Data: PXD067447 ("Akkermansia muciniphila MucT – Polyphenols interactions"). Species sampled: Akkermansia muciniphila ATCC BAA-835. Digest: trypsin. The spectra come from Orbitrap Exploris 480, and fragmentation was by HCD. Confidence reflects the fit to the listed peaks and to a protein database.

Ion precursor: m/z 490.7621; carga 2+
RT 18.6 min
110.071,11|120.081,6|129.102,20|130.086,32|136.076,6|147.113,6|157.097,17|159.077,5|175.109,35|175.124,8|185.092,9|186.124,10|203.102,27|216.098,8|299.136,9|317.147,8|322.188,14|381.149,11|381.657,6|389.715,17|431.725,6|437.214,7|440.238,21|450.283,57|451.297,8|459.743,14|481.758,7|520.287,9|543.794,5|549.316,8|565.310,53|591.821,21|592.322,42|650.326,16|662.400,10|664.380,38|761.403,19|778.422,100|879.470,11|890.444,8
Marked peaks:
147.11	y1
450.28	y3
565.31	y4
664.38	y5
778.42	y6
389.72	y6 2+
879.47	y7
440.24	y7 2+
203.10	b2
317.15	b3
129.10	y1-H2O
130.09	y1-NH3
431.73	y7-NH3 2+
185.09	b2-H2O
299.14	b3-H2O
175.11	a2
481.76	p-H2O 2+
216.10	internal TN
120.08	immonium F
Proposed sequence: TTNVDFRK 99%
Mods: none; Chemical formula: C42H69N13O14; Protein match: Succinate CoA transferase (Amuc_0206, B2UMA1); Location: 84-91; Protein's organism: Akkermansia muciniphila; Specificity: one end was not made by the enzyme; Stretches of unproven order: F6-R7